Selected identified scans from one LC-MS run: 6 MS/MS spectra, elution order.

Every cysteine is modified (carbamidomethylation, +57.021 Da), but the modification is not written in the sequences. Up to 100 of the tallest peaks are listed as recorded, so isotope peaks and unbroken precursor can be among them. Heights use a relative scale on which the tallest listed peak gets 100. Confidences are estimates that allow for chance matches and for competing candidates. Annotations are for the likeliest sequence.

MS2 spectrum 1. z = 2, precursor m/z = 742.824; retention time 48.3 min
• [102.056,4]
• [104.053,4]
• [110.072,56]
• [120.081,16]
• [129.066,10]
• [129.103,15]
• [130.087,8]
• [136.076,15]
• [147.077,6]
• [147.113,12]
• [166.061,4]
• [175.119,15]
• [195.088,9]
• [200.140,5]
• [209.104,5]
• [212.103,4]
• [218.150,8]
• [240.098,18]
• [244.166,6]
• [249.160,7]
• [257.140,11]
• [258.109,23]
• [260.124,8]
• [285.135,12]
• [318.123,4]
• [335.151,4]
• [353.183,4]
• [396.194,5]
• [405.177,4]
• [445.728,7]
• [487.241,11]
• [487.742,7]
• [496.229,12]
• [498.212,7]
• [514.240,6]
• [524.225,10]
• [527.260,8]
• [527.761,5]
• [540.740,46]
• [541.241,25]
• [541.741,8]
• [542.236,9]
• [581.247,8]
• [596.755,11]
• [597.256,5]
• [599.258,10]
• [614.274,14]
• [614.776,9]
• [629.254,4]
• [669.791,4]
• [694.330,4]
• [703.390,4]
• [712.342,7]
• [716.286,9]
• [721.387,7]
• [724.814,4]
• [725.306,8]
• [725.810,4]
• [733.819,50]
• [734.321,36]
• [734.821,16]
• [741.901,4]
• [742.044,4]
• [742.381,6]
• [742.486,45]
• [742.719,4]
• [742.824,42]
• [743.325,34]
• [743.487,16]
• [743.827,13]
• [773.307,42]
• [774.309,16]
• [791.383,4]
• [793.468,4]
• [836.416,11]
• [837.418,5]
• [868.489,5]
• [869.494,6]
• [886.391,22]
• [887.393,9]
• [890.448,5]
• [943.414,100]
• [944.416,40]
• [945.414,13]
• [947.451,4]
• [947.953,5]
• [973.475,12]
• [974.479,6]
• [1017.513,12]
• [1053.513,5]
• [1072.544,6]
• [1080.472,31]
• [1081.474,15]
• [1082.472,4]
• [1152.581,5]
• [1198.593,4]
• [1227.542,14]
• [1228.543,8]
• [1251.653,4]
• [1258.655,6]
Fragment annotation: 175.119 y1 +R | 335.151 y2 +C | 498.212 y3 +Y | 629.254 y4 +M | 716.286 y5 +S | 773.307 y6 +G | 886.391 y7 +L | 943.414 y8 +G | 1080.472 y9 +H | 540.740 y9++ | 1227.542 y10 +F | 614.274 y10++ | 258.109 b2 +EQ | 405.177 b3 +F | 542.236 b4 +H | 599.258 b5 +G | 712.342 b6 +L | 318.123 y2-NH3 | 669.791 y11-NH3++ | 240.098 b2-H2O | 524.225 b4-H2O | 581.247 b5-H2O | 694.330 b6-H2O | 102.056 a1 | 514.240 a4 | 733.819 prec-H2O++ | 742.824 prec++ | 195.088 internal HG | 257.140 internal FH-CO | 285.135 internal FH | 104.053 imm M | 110.072 imm H | 120.081 imm F | 136.076 imm Y | 541.241 y9++ isotope | 541.741 y9++ 2nd isotope | 614.776 y10++ isotope | 734.321 prec-H2O++ isotope | 734.821 prec-H2O++ 2nd isotope | 743.325 prec++ isotope | 743.827 prec++ 2nd isotope | 774.309 y6 isotope | 887.393 y7 isotope | 944.416 y8 isotope | 945.414 y8 2nd isotope | 1081.474 y9 isotope | 1082.472 y9 2nd isotope | 1228.543 y10 isotope
Match: EQFHGLGSMYCR
Confidence: 99%
Formula: C63H93N19O19S2
Monoisotopic mass: 1483.6337 Da
Taxon: Homo sapiens
Probably co-isolated: TGISHGHTVYVVHDGFEGLAK [z=3] - 147.113 y1 | 218.150 y2 | 721.387 y7 | 791.383 b8 | 836.416 y8 | 890.448 b9 | 973.475 y9 | 1053.513 b10 | 1072.544 y10 | 1152.581 b11 | 1251.653 b12

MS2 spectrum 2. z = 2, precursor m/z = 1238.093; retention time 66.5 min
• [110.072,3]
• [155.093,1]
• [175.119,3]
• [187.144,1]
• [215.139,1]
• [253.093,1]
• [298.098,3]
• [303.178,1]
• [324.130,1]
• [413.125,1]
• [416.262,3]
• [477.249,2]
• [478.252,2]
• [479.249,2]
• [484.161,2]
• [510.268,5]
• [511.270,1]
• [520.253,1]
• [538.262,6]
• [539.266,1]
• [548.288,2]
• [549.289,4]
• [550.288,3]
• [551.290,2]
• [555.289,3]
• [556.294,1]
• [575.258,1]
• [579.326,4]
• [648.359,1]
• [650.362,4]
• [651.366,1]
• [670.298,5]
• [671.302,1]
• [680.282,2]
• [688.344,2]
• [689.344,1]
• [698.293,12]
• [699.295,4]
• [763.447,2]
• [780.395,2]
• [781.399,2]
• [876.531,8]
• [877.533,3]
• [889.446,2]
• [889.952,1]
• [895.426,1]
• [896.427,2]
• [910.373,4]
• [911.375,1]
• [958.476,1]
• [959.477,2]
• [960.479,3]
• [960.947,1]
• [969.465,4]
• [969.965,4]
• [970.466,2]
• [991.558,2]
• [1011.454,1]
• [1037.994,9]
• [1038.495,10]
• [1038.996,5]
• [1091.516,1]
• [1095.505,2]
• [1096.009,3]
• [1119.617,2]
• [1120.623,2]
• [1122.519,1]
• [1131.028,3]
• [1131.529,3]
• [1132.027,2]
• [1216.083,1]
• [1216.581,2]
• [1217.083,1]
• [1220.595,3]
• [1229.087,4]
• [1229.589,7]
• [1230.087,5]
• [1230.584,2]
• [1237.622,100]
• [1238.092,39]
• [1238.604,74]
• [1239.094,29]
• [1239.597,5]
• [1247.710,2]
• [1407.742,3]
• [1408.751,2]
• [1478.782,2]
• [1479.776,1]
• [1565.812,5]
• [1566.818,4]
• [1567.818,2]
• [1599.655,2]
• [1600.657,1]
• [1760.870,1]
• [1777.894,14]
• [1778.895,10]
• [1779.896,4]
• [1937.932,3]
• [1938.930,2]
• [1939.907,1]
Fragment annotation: 175.119 y1 +R | 303.178 y2 +Q | 416.262 y3 +L | 579.326 y4 +Y | 650.362 y5 +A | 763.447 y6 +L | 876.531 y7 +L | 991.558 y8 +D | 1119.617 y9 +Q | 1247.710 y10 +K | 1407.742 y11 +C | 1478.782 y12 +A | 1565.812 y13 +S | 1777.894 y15 +PD | 889.446 y15++ | 1937.932 y16 +C | 969.465 y16++ | 1037.994 y17++ +H | 1095.505 y18++ +D | 1131.028 y19++ +A | 215.139 b2 +TI | 538.262 b5 +ADH | 698.293 b6 +C | 910.373 b8 +PD | 1599.655 b14 | 1760.870 y15-NH3 | 960.947 y16-NH3++ | 1122.519 y19-NH3++ | 520.253 b5-H2O | 680.282 b6-H2O | 187.144 a2 | 510.268 a5 | 670.298 a6 | 1229.087 prec-H2O++ | 1229.589 prec-NH3++ | 1238.092 prec++ | 253.093 internal DH | 298.098 internal HC | 324.130 internal ADH | 413.125 internal DHC | 484.161 internal ADHC | 110.072 imm H | 511.270 a5 isotope | 539.266 b5 isotope | 651.366 y5 isotope | 671.302 a6 isotope | 699.295 b6 isotope | 877.533 y7 isotope | 889.952 y15++ isotope | 911.375 b8 isotope | 969.965 y16++ isotope | 970.466 y16++ 2nd isotope | 1038.495 y17++ isotope | 1038.996 y17++ 2nd isotope | 1096.009 y18++ isotope | 1120.623 y9 isotope | 1131.529 y19++ isotope | 1132.027 y19++ 2nd isotope | 1230.087 prec-NH3++ isotope | 1230.584 prec-NH3++ 2nd isotope | 1238.604 prec++ isotope | 1408.751 y11 isotope | 1479.776 y12 isotope | 1566.818 y13 isotope | 1567.818 y13 2nd isotope | 1600.657 b14 isotope | 1778.895 y15 isotope | 1779.896 y15 2nd isotope | 1938.930 y16 isotope
Match: TIADHCPDSACKQDLLAYLQR
Confidence: 99%
Formula: C104H167N31O35S2
Monoisotopic mass: 2474.1682 Da
Taxon: Homo sapiens

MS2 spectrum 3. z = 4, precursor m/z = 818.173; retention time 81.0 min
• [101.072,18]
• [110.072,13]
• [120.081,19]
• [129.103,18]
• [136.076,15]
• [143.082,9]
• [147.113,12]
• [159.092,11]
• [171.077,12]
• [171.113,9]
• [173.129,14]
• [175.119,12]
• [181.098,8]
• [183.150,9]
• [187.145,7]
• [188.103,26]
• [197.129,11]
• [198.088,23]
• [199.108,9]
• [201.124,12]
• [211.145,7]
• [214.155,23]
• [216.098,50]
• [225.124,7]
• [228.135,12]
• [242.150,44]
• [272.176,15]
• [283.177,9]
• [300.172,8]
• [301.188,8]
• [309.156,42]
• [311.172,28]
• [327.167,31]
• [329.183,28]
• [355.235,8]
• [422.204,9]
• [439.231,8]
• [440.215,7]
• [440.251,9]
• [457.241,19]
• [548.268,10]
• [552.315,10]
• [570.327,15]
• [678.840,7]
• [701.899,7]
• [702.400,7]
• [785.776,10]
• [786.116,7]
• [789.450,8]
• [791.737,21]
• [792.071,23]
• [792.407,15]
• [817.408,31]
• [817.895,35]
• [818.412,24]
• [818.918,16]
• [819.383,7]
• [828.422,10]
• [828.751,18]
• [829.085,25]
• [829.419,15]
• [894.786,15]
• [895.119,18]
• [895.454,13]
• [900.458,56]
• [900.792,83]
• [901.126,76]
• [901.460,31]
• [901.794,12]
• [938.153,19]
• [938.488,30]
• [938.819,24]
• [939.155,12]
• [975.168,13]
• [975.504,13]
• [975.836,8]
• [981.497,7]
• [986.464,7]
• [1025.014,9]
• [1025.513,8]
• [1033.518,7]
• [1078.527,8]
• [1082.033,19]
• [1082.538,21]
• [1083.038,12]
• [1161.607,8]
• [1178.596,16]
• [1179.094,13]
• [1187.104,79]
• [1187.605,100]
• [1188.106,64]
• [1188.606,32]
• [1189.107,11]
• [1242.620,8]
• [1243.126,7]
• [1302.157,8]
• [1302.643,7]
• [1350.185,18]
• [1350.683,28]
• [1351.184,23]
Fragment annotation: 147.113 y1 +K | 548.268 y5 | 789.450 y7 +LK | 1033.518 y9 +ED | 1161.607 y10 +K | 701.899 y12++ +KL | 981.497 y16++ | 1025.014 y17++ +S | 1082.033 y18++ +N | 1187.104 y20++ +PL | 791.737 y20+++ | 1350.185 y23++ +PTQ | 900.458 y23+++ | 938.153 y24+++ +L | 216.098 b2 +NT | 329.183 b3 +I | 457.241 b4 +Q | 570.327 b5 +L | 129.103 y1-H2O | 1178.596 y20-NH3++ | 1242.620 y21-NH3++ | 198.088 b2-H2O | 311.172 b3-H2O | 439.231 b4-H2O | 440.215 b4-NH3 | 552.315 b5-H2O | 188.103 a2 | 301.188 a3 | 171.113 internal PT-CO | 181.098 internal PT-H2O | 183.150 internal LP-CO | 199.108 internal PT | 211.145 internal LP | 214.155 internal IQ-CO | 228.135 internal LN | 242.150 internal IQ | 309.156 internal PTQ-H2O | 327.167 internal PTQ | 355.235 internal IQL | 440.251 internal QLPT | 101.072 imm Q | 159.092 imm W | 702.400 y12++ isotope | 792.071 y20+++ isotope | 792.407 y20+++ 2nd isotope | 900.792 y23+++ isotope | 901.126 y23+++ 2nd isotope | 901.460 y23+++ 3rd isotope | 938.488 y24+++ isotope | 938.819 y24+++ 2nd isotope | 939.155 y24+++ 3rd isotope | 1025.513 y17++ isotope | 1082.538 y18++ isotope | 1083.038 y18++ 2nd isotope | 1179.094 y20-NH3++ isotope | 1187.605 y20++ isotope | 1188.106 y20++ 2nd isotope | 1188.606 y20++ 3rd isotope | 1243.126 y21-NH3++ isotope | 1350.683 y23++ isotope | 1351.184 y23++ 2nd isotope
Match: NTIQLPTQPLNSEEWDKLKEDLKENTGK isolated at M+1
Confidence: 90%
Formula: C142H230N38O50
Monoisotopic mass: 3267.6623 Da
Taxon: Homo sapiens

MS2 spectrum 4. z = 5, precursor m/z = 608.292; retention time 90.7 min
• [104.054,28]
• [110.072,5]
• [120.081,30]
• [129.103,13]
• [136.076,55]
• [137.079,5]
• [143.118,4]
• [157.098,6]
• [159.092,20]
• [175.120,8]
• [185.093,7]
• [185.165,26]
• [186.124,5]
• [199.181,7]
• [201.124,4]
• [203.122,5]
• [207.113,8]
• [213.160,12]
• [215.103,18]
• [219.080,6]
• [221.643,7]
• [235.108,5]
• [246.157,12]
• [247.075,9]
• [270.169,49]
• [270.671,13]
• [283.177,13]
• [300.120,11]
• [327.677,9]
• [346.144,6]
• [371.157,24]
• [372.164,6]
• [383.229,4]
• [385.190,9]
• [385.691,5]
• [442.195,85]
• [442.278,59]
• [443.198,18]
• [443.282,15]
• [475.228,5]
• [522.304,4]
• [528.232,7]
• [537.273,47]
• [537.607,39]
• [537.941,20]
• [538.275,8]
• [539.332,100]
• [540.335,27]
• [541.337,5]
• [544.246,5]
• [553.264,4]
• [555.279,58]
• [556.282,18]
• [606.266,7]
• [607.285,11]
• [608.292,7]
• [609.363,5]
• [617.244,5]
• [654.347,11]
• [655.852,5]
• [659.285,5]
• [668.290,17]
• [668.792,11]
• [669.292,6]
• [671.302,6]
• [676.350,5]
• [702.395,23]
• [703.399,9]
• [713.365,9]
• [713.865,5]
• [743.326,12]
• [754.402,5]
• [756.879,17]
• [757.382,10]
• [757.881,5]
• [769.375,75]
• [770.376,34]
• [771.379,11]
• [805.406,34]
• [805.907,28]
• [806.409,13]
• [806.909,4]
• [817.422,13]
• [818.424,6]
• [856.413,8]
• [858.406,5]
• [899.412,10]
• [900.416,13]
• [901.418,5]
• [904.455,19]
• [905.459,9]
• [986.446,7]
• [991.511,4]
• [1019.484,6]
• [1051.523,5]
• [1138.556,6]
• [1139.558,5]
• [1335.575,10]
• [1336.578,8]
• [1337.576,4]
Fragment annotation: 175.120 y1 +R | 442.278 y4 +PLG | 221.643 y4++ | 539.332 y5 +P | 270.169 y5++ | 702.395 y6 +Y | 817.422 y7 +D | 904.455 y8 +S | 1051.523 y9 +F | 1138.556 y10 +S | 522.304 y5-NH3 | 608.292 prec^5 | 283.177 internal PGK | 346.144 internal VDM | 385.190 internal MVPG | 443.198 internal DMVP | 617.244 internal PMCVE | 671.302 internal PGKPMC | 104.054 imm M | 120.081 imm F | 136.076 imm Y | 137.079 imm Y isotope | 270.671 y5++ isotope | 443.282 y4 isotope | 540.335 y5 isotope | 541.337 y5 2nd isotope | 703.399 y6 isotope | 818.424 y7 isotope | 905.459 y8 isotope | 1139.558 y10 isotope
Match: (ac)-SGDAAIVDMVPGKPMCVESFSDYPPLGR
Confidence: 90%
Formula: C132H205N33O43S3
Monoisotopic mass: 3036.4031 Da

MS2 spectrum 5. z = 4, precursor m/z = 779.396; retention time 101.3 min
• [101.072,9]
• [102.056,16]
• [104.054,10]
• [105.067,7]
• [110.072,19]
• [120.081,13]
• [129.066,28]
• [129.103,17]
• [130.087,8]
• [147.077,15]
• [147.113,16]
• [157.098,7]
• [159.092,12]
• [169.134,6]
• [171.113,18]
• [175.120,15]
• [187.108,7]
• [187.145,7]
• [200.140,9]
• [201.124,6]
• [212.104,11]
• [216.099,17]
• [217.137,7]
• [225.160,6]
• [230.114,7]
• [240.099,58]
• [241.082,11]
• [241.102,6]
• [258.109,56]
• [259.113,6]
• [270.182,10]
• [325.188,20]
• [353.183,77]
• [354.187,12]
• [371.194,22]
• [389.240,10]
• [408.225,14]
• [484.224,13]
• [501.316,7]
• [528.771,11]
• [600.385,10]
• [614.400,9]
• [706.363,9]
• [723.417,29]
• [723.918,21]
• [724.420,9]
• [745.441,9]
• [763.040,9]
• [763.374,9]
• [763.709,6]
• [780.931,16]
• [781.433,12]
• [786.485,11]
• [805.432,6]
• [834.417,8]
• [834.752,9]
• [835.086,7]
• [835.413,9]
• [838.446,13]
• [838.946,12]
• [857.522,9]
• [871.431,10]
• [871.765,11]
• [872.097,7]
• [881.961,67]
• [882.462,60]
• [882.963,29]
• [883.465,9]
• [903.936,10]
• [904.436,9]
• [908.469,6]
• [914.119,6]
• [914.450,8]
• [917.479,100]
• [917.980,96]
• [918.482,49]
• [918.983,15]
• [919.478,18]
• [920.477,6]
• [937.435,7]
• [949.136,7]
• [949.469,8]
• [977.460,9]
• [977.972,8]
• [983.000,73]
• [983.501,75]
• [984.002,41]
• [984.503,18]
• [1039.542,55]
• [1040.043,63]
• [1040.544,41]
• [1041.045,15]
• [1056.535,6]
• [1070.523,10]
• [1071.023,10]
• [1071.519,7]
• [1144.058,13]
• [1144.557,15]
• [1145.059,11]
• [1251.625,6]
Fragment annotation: 147.113 y1 +K | 389.240 y3 +LE | 706.363 y6 +TTD | 805.432 y7 +V | 1056.535 y9 +HN | 528.771 y9++ | 903.936 y16++ | 1070.523 y19++ +SVF | 1144.058 y20++ +F | 763.040 y20+++ | 834.417 y22+++ +TI | 171.113 b2 +LG | 270.182 b3 +V | 129.103 y1-H2O | 130.087 y1-NH3 | 101.072 imm Q | 102.056 imm E | 110.072 imm H | 120.081 imm F | 763.374 y20+++ isotope | 763.709 y20+++ 2nd isotope | 834.752 y22+++ isotope | 835.086 y22+++ 2nd isotope | 904.436 y16++ isotope | 1071.023 y19++ isotope | 1071.519 y19++ 2nd isotope | 1144.557 y20++ isotope | 1145.059 y20++ 2nd isotope
Match: LGVSQQTIFSVFHNDAAELHNVTTDLEK isolated at M+1
Confidence: 90%
Formula: C137H213N37O46
Monoisotopic mass: 3112.5465 Da
Taxon: Homo sapiens
Probably co-isolated: NLLDNHTEGSSEHLGQASIETMMLNLVR [z=4] - 175.120 y1 | 501.316 y4 | 614.400 y5 | 745.441 y6 | 937.435 b8

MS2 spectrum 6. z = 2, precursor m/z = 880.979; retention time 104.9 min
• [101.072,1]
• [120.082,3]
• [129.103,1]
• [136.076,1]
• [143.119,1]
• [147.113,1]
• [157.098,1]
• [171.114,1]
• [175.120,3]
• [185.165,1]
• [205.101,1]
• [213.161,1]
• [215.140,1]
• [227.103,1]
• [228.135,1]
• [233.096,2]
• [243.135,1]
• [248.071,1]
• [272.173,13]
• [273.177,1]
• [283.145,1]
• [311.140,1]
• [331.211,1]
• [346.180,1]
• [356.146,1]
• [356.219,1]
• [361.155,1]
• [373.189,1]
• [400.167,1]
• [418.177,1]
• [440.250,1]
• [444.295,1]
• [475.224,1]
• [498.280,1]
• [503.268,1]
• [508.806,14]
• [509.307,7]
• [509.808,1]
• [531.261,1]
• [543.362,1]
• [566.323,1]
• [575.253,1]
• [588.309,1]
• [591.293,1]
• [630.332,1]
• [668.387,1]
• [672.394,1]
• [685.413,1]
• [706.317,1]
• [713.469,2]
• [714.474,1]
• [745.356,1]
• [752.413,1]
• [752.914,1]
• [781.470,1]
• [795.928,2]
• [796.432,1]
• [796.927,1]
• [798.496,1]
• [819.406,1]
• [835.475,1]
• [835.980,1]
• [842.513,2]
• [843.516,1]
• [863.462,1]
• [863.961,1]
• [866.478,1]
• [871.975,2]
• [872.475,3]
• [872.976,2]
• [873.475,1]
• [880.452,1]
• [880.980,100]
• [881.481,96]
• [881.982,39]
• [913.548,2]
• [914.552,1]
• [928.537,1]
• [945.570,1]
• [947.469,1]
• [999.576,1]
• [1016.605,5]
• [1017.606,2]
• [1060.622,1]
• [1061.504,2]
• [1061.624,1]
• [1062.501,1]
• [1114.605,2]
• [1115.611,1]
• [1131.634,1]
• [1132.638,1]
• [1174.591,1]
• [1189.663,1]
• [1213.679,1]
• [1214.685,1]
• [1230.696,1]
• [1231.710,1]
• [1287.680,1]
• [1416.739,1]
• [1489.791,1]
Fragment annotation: 175.120 y1 +R | 272.173 y2 +P | 685.413 y6 | 798.496 y7 +L | 945.570 y8 +F | 1016.605 y9 +A | 508.806 y9++ | 1131.634 y10 +D | 566.323 y10++ | 1230.696 y11 +V | 672.394 y12++ +L | 752.413 y13++ +C | 795.928 y14++ +S | 171.114 b2 +GI | 418.177 b4 +SC | 531.261 b5 +L | 630.332 b6 +V | 745.356 b7 +D | 1489.791 b14 | 498.280 y4-NH3 | 668.387 y6-NH3 | 781.470 y7-NH3 | 928.537 y8-NH3 | 999.576 y9-NH3 | 1114.605 y10-NH3 | 1213.679 y11-NH3 | 400.167 b4-H2O | 143.119 a2 | 503.268 a5 | 871.975 prec-H2O++ | 872.475 prec-NH3++ | 880.980 prec++ | 185.165 internal LV-CO | 213.161 internal LV | 248.071 internal SC | 361.155 internal ISC | 373.189 internal CLV | 120.082 imm F | 273.177 y2 isotope | 509.307 y9++ isotope | 509.808 y9++ 2nd isotope | 752.914 y13++ isotope | 796.432 y14++ isotope | 796.927 y14++ 2nd isotope | 872.976 prec-NH3++ isotope | 873.475 prec-NH3++ 2nd isotope | 881.481 prec++ isotope | 881.982 prec++ 2nd isotope | 1017.606 y9 isotope | 1115.611 y10-NH3 isotope | 1132.638 y10 isotope | 1214.685 y11-NH3 isotope | 1231.710 y11 isotope
Match: GISCLVDAFLGISRPR
Confidence: 99%
Formula: C77H129N23O22S
Monoisotopic mass: 1759.9403 Da
Taxon: Homo sapiens

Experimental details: Sample origin: Homo sapiens. Sample conditions: material: bladder tissue; method: LC-MS/MS, Q Exactive HF. Proteolysis: trypsin. Peptides were fragmented with HCD.